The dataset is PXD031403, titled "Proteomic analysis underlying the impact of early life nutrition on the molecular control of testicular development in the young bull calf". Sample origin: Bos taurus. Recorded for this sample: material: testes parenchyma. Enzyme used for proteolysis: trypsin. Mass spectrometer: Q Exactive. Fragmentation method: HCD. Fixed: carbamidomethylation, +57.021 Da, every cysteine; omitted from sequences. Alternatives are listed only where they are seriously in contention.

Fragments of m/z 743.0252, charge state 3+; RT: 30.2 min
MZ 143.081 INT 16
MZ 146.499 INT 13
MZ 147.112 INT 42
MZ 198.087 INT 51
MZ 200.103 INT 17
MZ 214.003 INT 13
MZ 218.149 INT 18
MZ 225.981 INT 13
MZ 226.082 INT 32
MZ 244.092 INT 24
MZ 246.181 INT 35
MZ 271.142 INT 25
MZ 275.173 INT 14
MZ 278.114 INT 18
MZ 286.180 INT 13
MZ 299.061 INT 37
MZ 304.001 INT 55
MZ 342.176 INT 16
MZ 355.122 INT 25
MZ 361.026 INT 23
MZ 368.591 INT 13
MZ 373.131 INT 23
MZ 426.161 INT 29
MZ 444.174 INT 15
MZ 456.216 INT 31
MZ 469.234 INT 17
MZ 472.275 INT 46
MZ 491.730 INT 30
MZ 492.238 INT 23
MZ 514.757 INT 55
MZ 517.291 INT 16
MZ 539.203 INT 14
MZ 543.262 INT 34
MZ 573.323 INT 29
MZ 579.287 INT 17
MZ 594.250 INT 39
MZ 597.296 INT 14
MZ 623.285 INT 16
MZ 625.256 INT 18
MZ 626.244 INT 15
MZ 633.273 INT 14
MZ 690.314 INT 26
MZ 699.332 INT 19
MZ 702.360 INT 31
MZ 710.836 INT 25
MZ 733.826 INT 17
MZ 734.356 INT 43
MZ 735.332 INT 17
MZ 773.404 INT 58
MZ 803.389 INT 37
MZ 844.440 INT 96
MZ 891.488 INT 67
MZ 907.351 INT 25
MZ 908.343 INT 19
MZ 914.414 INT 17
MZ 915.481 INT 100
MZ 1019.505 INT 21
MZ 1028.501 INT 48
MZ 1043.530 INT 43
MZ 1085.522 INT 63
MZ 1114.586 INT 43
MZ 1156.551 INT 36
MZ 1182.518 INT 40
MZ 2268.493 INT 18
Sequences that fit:
#1 AAQAETAAQSAAAGPQGQEQDVK (fairly confident)
Mods: none | Theoretical neutral mass: 2226.0513 Da | Share of listed intensity explained: 23%
Peak assignments: b2+ (143.081), y1+ (147.112), internal AAG (200.103), y2+ (246.181), b3+ (271.142), b4+ (342.176), y9++ (514.757), y10++ (543.262), y7+ (803.389), y8-NH3+ (914.414), y9+ (1028.501), y10+ (1085.522), y11+ (1156.551)
Looks chimeric with: ENEAQAAAETPEVK, charge 2, m/z 743.85; its peaks: b2+ (244.092), b4+ (444.174), y4+ (472.275), y5+ (573.323), y7+ (773.404), y8+ (844.440), y9+ (915.481), y10+ (1043.530)